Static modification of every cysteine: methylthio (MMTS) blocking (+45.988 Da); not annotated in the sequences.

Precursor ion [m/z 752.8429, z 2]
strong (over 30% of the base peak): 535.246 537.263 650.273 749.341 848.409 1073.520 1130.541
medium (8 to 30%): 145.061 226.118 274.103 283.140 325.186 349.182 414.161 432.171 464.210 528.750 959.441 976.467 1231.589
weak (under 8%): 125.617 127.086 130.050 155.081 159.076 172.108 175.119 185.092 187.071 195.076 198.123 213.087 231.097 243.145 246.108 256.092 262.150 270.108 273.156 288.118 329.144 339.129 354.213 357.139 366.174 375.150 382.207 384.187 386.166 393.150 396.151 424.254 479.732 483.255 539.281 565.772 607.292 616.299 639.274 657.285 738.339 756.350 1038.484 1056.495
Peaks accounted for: 175.119 -> y1 +R | 262.150 -> y2 +S | 349.182 -> y3 +S | 464.210 -> y4 +D | 535.246 -> y5 +A | 650.273 -> y6 +D | 749.341 -> y7 +V | 848.409 -> y8 +V | 976.467 -> y9 +Q | 1073.520 -> y10 +P | 537.263 -> y10(2+) | 1130.541 -> y11 +G | 565.772 -> y11(2+) | 1231.589 -> y12 +T | 616.299 -> y12(2+) | 145.061 -> b2 +SG | 274.103 -> b3 +E | 375.150 -> b4 +T | 432.171 -> b5 +G | 657.285 -> b7 +PQ | 756.350 -> b8 +V | 959.441 -> y9-NH3 | 479.732 -> y9-H2O(2+) | 1056.495 -> y10-NH3 | 528.750 -> y10-NH3(2+) | 607.292 -> y12-H2O(2+) | 256.092 -> b3-H2O | 357.139 -> b4-H2O | 414.161 -> b5-H2O | 639.274 -> b7-H2O | 738.339 -> b8-H2O | 246.108 -> a3 | 127.086 -> int(GP-CO) | 155.081 -> int(GP) | 159.076 -> int(TG) | 187.071 -> int(GE) | 198.123 -> int(PQ-CO) | 213.087 -> int(ET-H2O) | 226.118 -> int(PQ) | 231.097 -> int(ET) | 270.108 -> int(GET-H2O) | 283.140 -> int(GPQ) | 288.118 -> int(GET) | 325.186 -> int(PQV) | 382.207 -> int(GPQV) | 384.187 -> int(TGPQ) | 424.254 -> int(PQVV) | 539.281 -> int(PQVVD)
Candidate: SGETGPQVVDADSSR - 99%
Formula: C59H97N19O27; Calculated monoisotopic mass: 1503.6801 Da; Share of listed intensity explained: 94%; Bond coverage: 13 of 14; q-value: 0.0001; From protein: Uncharacterized protein (AXG93_1847s1050, A0A176VFG5); Protein's organism: Marchantia polymorpha; Measured neutral mass: 1503.671 Da; Order taken from the database: S1-G2

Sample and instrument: Species: Marchantia polymorpha. Digestion enzyme: trypsin. MS/MS on Orbitrap Exploris 480, fragmentation by HCD.